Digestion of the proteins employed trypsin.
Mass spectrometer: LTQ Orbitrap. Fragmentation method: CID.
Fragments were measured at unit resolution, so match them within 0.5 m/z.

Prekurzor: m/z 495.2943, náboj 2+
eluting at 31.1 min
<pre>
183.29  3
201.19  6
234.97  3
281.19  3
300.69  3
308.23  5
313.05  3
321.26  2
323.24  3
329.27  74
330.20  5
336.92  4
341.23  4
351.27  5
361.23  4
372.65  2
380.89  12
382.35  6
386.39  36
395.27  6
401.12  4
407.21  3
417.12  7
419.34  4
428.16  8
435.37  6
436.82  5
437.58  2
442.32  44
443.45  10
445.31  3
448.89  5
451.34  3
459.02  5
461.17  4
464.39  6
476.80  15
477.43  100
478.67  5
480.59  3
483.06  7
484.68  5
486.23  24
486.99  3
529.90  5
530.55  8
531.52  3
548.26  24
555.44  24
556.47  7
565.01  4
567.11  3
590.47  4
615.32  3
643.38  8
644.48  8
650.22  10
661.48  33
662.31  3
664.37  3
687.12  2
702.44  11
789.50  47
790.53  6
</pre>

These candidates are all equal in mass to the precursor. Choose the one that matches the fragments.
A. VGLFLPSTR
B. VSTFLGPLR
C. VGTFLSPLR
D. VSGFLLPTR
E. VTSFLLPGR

E. Compare the matched b and y ions: 3 for A, 7 for B, 3 for C, 3 for D and 12 for E.

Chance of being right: 0.99
Fragment assignments:
* 329.27 = y_3
* 442.32 = y_4
* 555.44 = y_5
* 702.44 = y_6
* 789.50 = y_7
* 201.19 = b_2
* 435.37 = b_4
* 548.26 = b_5
* 661.48 = b_6
* 386.39 = y_7-H2O^2
* 643.38 = b_6-H2O
* 486.23 = prec-H2O^2
* 443.45 = y_4 isotope
* 556.47 = y_5 isotope
* 662.31 = b_6 isotope
* 790.53 = y_7 isotope